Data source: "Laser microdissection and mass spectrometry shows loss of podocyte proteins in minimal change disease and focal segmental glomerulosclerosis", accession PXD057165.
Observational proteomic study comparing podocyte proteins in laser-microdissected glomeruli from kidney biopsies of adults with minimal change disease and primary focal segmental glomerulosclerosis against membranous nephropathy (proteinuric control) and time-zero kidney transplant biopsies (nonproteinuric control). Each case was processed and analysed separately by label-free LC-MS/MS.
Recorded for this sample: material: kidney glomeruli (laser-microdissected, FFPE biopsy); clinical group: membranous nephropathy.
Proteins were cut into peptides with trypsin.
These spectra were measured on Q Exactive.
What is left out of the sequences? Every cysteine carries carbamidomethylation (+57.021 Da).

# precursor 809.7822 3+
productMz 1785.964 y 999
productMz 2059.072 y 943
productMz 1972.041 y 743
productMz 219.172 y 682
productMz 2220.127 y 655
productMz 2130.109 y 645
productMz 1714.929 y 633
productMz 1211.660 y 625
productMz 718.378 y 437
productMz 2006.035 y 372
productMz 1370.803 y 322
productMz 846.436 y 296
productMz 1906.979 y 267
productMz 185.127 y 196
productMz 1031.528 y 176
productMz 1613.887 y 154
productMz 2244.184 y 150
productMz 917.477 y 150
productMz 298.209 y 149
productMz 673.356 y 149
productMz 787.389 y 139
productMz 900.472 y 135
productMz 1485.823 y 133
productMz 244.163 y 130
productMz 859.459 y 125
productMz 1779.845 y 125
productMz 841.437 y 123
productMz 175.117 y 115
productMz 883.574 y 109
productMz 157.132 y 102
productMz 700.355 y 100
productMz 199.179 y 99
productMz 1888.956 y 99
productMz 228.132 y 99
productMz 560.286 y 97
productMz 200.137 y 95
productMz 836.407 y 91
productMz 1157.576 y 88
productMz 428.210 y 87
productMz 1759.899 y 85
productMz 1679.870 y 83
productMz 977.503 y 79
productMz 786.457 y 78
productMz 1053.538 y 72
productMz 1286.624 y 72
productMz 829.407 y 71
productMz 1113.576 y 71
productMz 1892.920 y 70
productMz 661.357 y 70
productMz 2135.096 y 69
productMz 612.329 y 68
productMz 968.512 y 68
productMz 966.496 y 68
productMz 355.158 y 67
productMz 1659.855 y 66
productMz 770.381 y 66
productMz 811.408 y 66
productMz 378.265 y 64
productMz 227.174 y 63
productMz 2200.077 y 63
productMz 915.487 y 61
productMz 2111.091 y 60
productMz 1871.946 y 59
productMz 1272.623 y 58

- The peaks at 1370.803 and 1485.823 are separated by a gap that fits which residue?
  Between the peaks lies a gap of 115.020, matching aspartate (D), for which the residue mass is 115.027.

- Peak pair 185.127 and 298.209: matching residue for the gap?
  The gap equals 113.082 and corresponds to leucine or isoleucine (L/I), which has a residue mass of 113.084.

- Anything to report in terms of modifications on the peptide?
  No, none.

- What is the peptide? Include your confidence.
  1. ALLASWATQDSATLDALLAALRR - 99%

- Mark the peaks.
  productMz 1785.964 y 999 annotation y17
productMz 2059.072 y 943 annotation y19
productMz 1972.041 y 743 annotation y18
productMz 219.172 y 682 annotation n/a
productMz 2220.127 y 655 annotation n/a
productMz 2130.109 y 645 annotation y20
productMz 1714.929 y 633 annotation y16
productMz 1211.660 y 625 annotation n/a
productMz 718.378 y 437 annotation n/a
productMz 2006.035 y 372 annotation n/a
productMz 1370.803 y 322 annotation y13
productMz 846.436 y 296 annotation n/a
productMz 1906.979 y 267 annotation n/a
productMz 185.127 y 196 annotation b2
productMz 1031.528 y 176 annotation n/a
productMz 1613.887 y 154 annotation y15
productMz 2244.184 y 150 annotation n/a
productMz 917.477 y 150 annotation n/a
productMz 298.209 y 149 annotation b3
productMz 673.356 y 149 annotation n/a
productMz 787.389 y 139 annotation n/a
productMz 900.472 y 135 annotation n/a
productMz 1485.823 y 133 annotation y14
productMz 244.163 y 130 annotation n/a
productMz 859.459 y 125 annotation n/a
productMz 1779.845 y 125 annotation n/a
productMz 841.437 y 123 annotation n/a
productMz 175.117 y 115 annotation y1
productMz 883.574 y 109 annotation y8
productMz 157.132 y 102 annotation a2
productMz 700.355 y 100 annotation n/a
productMz 199.179 y 99 annotation internal LL-CO
productMz 1888.956 y 99 annotation n/a
productMz 228.132 y 99 annotation n/a
productMz 560.286 y 97 annotation n/a
productMz 200.137 y 95 annotation n/a
productMz 836.407 y 91 annotation n/a
productMz 1157.576 y 88 annotation n/a
productMz 428.210 y 87 annotation n/a
productMz 1759.899 y 85 annotation n/a
productMz 1679.870 y 83 annotation n/a
productMz 977.503 y 79 annotation n/a
productMz 786.457 y 78 annotation n/a
productMz 1053.538 y 72 annotation n/a
productMz 1286.624 y 72 annotation n/a
productMz 829.407 y 71 annotation n/a
productMz 1113.576 y 71 annotation y21-NH3++
productMz 1892.920 y 70 annotation n/a
productMz 661.357 y 70 annotation n/a
productMz 2135.096 y 69 annotation n/a
productMz 612.329 y 68 annotation n/a
productMz 968.512 y 68 annotation n/a
productMz 966.496 y 68 annotation n/a
productMz 355.158 y 67 annotation n/a
productMz 1659.855 y 66 annotation n/a
productMz 770.381 y 66 annotation n/a
productMz 811.408 y 66 annotation n/a
productMz 378.265 y 64 annotation n/a
productMz 227.174 y 63 annotation internal LL
productMz 2200.077 y 63 annotation n/a
productMz 915.487 y 61 annotation n/a
productMz 2111.091 y 60 annotation n/a
productMz 1871.946 y 59 annotation n/a
productMz 1272.623 y 58 annotation n/a

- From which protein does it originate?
  Tumor necrosis factor receptor superfamily member 16 (NGFR, P08138), residues 385 to 407.

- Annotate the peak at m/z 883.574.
  The peak at m/z 883.574 is assigned to y8, which represents the last 8 residues (ALLAALRR), charge 1+.